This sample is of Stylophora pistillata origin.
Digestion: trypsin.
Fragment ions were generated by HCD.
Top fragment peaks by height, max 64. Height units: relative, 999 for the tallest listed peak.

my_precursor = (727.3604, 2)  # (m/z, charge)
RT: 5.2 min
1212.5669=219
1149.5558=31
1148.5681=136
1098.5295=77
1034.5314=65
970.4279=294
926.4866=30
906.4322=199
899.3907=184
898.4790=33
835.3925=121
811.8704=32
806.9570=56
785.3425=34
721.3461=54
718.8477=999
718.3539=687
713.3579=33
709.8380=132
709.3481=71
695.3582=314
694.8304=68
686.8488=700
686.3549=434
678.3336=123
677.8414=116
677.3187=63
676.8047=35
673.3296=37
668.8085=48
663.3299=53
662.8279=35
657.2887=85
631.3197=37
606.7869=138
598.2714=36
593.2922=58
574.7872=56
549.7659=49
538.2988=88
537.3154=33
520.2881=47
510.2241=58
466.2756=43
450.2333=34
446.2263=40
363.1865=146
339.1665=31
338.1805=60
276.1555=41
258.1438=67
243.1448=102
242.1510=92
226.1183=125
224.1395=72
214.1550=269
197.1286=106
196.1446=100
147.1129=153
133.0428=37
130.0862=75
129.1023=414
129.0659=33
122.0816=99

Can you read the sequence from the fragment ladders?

The precursor appears at m/z 727.3604 with charge 2+; its neutral mass is 1452.706 Da.

With water plus a proton (19.018) as the starting point, the y ladder from the C-terminus reads:
y1 147.1129: +128.0951 = K
y2 276.1555: +129.0426 = E
y3 363.1865: +87.0310 = S
y4 510.2241: +147.0376 = M(+15.99)
y5 657.2887: +147.0646 = F
y6 785.3425: +128.0538 = Q
y7 899.3907: +114.0482 = N
y8 970.4279: +71.0372 = A
y9 1098.5295: +128.1016 = K
y10 1212.5669: +114.0374 = N
Step from the final y ion to the whole peptide (MH+): 241.15 = a gap that fits L/I + Q (order open)

These singly charged ions give only part of the sequence: [241.15 Da]NKANQFM(ox)SEK.

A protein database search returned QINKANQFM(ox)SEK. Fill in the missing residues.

QI weighs 241.143, for the gap of 241.15.
Total: 1452.703 Da calculated, 1452.706 Da from the precursor.

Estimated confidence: near certain, 99%
Assignments: y1-H2O at 129.1023, y1-NH3 at 130.0862, y1 at 147.1129, a2 at 214.1550, b2-H2O at 224.1395, b2 at 242.1510, int. NK at 243.1448, y2-H2O at 258.1438, y2 at 276.1555, b3-H2O at 338.1805, b3-NH3 at 339.1665, y3 at 363.1865, y4-CH4SO at 446.2263, b4-H2O at 466.2756, y4 at 510.2241, b5-H2O at 537.3154, b5-NH3 at 538.2988, y9²⁺ at 549.7659, y10-CH4SO²⁺ at 574.7872, y5-CH4SO at 593.2922, y10-NH3²⁺ at 598.2714, y10²⁺ at 606.7869, y5 at 657.2887, y11²⁺ at 663.3299, prec-CH4SO²⁺ at 695.3582, prec-H2O²⁺ at 718.3539, prec-NH3²⁺ at 718.8477, y6-CH4SO at 721.3461, y6 at 785.3425, y7-CH4SO at 835.3925, y7 at 899.3907, y8-CH4SO at 906.4322, b8-H2O at 926.4866, y8 at 970.4279, y9-CH4SO at 1034.5314, y9 at 1098.5295, y10-CH4SO at 1148.5681, y10 at 1212.5669